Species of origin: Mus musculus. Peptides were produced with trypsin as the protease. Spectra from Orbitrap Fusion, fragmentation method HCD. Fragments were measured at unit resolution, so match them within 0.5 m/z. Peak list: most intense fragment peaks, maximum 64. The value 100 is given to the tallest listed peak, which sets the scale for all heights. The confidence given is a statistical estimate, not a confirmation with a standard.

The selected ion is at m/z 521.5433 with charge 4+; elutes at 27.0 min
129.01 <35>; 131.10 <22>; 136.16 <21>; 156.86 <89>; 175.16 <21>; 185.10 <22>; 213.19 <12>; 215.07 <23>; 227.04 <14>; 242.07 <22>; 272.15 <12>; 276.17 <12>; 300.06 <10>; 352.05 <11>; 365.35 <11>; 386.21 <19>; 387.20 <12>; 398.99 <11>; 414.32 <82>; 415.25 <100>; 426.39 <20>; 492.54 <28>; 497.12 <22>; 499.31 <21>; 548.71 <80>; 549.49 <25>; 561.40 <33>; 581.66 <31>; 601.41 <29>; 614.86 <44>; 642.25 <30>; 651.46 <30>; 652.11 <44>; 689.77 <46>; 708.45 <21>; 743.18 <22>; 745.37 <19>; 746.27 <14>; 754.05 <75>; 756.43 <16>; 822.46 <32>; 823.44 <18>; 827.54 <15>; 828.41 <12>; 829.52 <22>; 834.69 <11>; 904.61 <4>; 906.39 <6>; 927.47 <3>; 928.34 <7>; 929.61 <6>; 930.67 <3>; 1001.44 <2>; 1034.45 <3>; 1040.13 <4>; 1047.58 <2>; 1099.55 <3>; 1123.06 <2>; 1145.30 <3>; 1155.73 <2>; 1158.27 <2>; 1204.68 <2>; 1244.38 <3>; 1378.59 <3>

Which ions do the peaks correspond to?
y15³⁺ at 548.71, y14²⁺ at 754.05, y13²⁺ at 689.77, y17³⁺ at 614.86, y11²⁺ at 561.40, y15²⁺ at 822.46, b10²⁺ or y16³⁺ at 581.66, b2 at 242.07, y10²⁺ or y14-H2O³⁺ at 497.12, y1 at 175.16, y8²⁺ at 426.39, b15²⁺ at 827.54, b7 or y8-NH3 at 834.69, y6²⁺ or y3-NH3 at 300.06, y13 at 1378.59

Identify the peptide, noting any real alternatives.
{"LQVVHQEQQAAPRPALAAR": "99%"}

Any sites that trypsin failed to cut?
No missed cleavages.

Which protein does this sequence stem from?
mRNA-decapping enzyme 1B (Dcp1b, Q3U564), residues 444 to 462.

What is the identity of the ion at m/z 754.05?
m/z 754.05: y14²⁺, the last 14 residues (QEQQAAPRPALAAR), charge 2+.

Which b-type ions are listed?
b2 and b15.